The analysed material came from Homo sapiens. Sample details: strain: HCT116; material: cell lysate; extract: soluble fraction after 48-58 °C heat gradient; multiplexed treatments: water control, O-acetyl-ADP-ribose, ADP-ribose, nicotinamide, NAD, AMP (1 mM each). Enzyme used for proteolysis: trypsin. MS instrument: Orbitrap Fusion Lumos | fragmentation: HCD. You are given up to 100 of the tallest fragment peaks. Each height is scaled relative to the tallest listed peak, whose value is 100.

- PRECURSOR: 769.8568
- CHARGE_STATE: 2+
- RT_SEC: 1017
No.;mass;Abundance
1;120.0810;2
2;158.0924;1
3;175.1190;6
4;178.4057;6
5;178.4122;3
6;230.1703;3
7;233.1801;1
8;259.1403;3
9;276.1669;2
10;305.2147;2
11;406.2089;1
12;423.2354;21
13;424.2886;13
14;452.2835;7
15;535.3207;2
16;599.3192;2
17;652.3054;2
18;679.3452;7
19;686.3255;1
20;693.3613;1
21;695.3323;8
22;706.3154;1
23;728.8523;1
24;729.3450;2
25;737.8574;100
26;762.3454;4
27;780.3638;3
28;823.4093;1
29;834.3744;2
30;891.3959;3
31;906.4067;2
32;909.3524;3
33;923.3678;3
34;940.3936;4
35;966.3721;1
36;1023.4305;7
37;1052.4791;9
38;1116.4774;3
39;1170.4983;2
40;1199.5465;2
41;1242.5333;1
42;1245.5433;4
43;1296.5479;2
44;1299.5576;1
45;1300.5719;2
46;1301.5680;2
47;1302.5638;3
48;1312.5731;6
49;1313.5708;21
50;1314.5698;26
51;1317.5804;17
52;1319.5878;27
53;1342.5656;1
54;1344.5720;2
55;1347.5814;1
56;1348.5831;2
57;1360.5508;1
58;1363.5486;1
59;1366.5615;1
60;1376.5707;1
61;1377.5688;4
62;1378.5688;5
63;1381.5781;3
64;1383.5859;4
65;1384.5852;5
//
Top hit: [TMTpro]-FM[Oxidation]C[Carbamidomethyl]QGGDFTR
P(correct): 99%
Chemical formula: C59[13C]7H100N16[15N]2O20S2
Mass error: +0.8 ppm
Intensity explained: 51%
Neutral mass: 1537.699 Da
Specificity: one end was not made by the enzyme
Residues the ladder does not order: G5-D7
Fragment matches: 175.1190 = y(1), 276.1669 = y(2), 423.2354 = y(3), 652.3054 = y(6), 780.3638 = y(7), 940.3936 = y(8), 452.2835 = b(1), 599.3192 = b(2), 1116.4774 = b(7), 158.0924 = y(1)-NH3, 259.1403 = y(2)-NH3, 406.2089 = y(3)-NH3, 923.3678 = y(8)-NH3, 1023.4305 = y(9)-CH4SO, 535.3207 = b(2)-CH4SO, 823.4093 = b(4)-CH4SO, 1052.4791 = b(7)-CH4SO, 1199.5465 = b(8)-CH4SO, 1245.5433 = b(8)-H2O, 424.2886 = a(1), 737.8574 = parent-CH4SO²⁺, 120.0810 = imm(F), 305.2147 = cleaved tag